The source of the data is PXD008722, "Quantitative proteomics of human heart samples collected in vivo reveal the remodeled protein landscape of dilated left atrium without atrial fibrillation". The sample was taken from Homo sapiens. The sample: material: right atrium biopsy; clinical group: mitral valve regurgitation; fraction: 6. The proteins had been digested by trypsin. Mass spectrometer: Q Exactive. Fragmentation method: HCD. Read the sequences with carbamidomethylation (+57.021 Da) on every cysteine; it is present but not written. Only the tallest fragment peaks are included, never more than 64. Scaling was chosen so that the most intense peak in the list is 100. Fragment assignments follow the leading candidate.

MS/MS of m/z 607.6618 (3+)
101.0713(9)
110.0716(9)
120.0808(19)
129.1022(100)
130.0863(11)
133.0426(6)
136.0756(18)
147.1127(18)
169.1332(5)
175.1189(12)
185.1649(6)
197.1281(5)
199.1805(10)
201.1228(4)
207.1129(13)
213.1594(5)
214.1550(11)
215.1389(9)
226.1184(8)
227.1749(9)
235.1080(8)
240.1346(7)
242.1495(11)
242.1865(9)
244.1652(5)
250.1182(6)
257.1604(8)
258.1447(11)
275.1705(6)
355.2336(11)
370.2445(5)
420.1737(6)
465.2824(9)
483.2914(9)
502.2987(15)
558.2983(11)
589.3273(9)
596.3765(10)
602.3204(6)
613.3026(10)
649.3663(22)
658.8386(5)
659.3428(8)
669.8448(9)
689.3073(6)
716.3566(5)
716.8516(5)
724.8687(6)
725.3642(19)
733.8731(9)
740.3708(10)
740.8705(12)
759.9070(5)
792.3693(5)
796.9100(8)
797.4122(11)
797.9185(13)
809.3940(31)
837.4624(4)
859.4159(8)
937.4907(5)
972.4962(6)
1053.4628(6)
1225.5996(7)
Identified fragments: 101.0713: imm. Q; 120.0808: imm. F; 129.1022: y1-H2O; 130.0863: y1-NH3; 133.0426: imm. C(cam); 147.1127: y1; 242.1495: b4^2; 257.1604: y2-H2O; 258.1447: y2-NH3; 275.1705: y2; 355.2336: b3; 370.2445: y3-H2O; 465.2824: b4-H2O; 483.2914: b4; 502.2987: y5; 596.3765: b5; 613.3026: y11^2; 649.3663: y6; 669.8448: y12^2; 724.8687: y13-H2O^2; 725.3642: y13-NH3^2; 733.8731: y13^2; 792.3693: y7-NH3; 797.9185: y14^2; 809.3940: y7; 937.4907: y8; 1225.5996: y11
ID: (ac)-ALKQISSNKCFGGLQK, probability 99%
Chemical formula: C79H133N23O24S | Error: +1.2 ppm | Share of listed intensity explained: 58% | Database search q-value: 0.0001 | From protein: S-formylglutathione hydrolase (ESD, P10768) | Residues: 2-17 | Measured neutral mass: 1819.964 Da